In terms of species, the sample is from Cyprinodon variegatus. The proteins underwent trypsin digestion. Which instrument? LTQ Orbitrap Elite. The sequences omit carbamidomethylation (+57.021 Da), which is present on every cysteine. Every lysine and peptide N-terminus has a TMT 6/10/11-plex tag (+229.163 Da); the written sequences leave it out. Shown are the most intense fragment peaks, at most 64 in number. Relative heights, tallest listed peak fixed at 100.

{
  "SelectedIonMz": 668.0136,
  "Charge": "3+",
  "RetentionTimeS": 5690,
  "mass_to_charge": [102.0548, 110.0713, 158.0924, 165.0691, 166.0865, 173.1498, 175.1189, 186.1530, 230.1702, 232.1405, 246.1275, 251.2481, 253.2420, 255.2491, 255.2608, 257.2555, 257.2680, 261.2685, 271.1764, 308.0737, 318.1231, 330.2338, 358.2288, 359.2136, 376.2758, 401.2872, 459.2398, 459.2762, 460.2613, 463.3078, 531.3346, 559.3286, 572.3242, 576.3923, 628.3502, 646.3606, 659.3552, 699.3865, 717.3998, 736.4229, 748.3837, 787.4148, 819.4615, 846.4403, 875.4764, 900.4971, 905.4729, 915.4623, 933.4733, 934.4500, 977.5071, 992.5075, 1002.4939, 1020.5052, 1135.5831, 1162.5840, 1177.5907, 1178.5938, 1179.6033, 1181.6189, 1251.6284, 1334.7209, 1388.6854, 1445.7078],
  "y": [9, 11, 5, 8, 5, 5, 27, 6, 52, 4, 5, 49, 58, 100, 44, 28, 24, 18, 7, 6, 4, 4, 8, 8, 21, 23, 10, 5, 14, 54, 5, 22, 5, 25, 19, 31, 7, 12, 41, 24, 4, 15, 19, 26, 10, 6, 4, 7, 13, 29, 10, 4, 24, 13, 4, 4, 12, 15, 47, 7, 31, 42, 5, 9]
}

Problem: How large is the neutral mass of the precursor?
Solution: The expression (m/z − 1.00728) × 3 evaluates to 2001.019 Da.

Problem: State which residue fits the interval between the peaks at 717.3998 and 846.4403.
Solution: Peak-to-peak difference 129.0405; matches glutamate (E), residue mass 129.0426.

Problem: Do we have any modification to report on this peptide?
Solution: Yes, it has oxidation on M10.

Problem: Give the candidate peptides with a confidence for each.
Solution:
- ETVSAESSVM(+15.99)CLSK: 99%

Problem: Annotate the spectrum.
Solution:
imm. E 102.0548
intact tag 230.1702
b1 359.2136
y1 376.2758
b2 460.2613
y2 463.3078
a3 531.3346
b3 559.3286
y3 576.3923
b4-H2O 628.3502
b4 646.3606
b5-H2O 699.3865
b5 717.3998
y4 736.4229
y5-CH4SO 819.4615
b6 846.4403
a7 905.4729
b7-H2O 915.4623
b7 933.4733
a8 992.5075
b8-H2O 1002.4939
b8 1020.5052

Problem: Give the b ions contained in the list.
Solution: b1, b2, b3, b4, b5, b6, b7 and b8.